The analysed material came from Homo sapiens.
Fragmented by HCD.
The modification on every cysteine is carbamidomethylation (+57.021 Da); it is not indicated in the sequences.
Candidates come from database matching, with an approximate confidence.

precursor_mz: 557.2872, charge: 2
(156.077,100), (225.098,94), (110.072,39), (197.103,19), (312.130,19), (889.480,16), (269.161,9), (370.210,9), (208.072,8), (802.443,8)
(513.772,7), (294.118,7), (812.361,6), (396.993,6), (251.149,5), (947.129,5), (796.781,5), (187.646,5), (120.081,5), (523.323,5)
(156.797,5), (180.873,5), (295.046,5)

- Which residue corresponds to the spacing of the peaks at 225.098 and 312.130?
  Taking the difference yields 87.032, in agreement with serine (S), residue mass 87.032.

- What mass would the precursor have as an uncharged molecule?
  The m/z less the proton mass (1.00728), all multiplied by 2, is 1112.560 Da.

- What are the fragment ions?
  y1 156.077
b2 225.098
imm(H) 110.072
a2 197.103
b3 312.130
y8 889.480
y2 269.161
y3 370.210
y7 802.443
y9^2 513.772
b3-H2O 294.118
y2-H2O 251.149
imm(F) 120.081

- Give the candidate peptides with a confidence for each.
  * SHSVFSVTIH (confident)

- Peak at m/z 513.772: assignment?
  Ion: y9^2. m/z: 513.772. Corresponds to the last 9 residues (HSVFSVTIH), charge 2+.

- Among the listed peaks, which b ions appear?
  b2 and b3.

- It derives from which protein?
  Kinesin-like protein KIF11 (KIF11, P52732), residues 235 to 244.

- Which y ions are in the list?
  y1, y2, y3, y7, y8 and y9.